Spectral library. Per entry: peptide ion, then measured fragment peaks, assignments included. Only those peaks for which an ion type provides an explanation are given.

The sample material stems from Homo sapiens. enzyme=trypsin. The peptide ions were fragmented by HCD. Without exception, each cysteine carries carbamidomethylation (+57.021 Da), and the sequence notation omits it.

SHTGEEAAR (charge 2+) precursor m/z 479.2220
110.071 9 immonium H
175.119 7 y1+
197.103 13 a2+
207.088 3 b2-H2O+
225.098 97 b2+
239.114 2 internal HT
308.136 3 b3-H2O+
317.194 6 y3+
326.145 11 b3+
426.701 18 y8-H2O++
435.708 11 y8++
446.236 9 y4+
470.217 40 precursor-H2O++
575.275 2 y5+
632.299 53 y6+
715.337 20 y7-H2O+
733.347 100 y7+
Posterior probability: 99%

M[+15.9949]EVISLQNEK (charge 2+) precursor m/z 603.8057
101.071 9 immonium Q
102.055 8 immonium E
129.102 32 y1-H2O+
130.086 21 y1-NH3+
147.113 36 y1+
185.165 16 internal VI-CO
201.124 12 internal IS
213.086 12 b2-CH4SO+
213.159 8 internal VI
249.090 46 a2+
258.145 10 y2-H2O+
259.075 21 b2-H2O+
276.156 7 y2+
277.085 71 b2+
312.156 33 b3-CH4SO+
348.159 10 a3+
358.142 7 b3-H2O+
376.153 96 b3+
390.199 27 y3+
500.245 9 y4-H2O+
501.231 15 y4-NH3+
518.258 19 y4+
571.809 24 precursor-CH4SO++
631.341 25 y5+
718.374 83 y6+
831.457 100 y7+
930.526 49 y8+
Posterior probability: 99%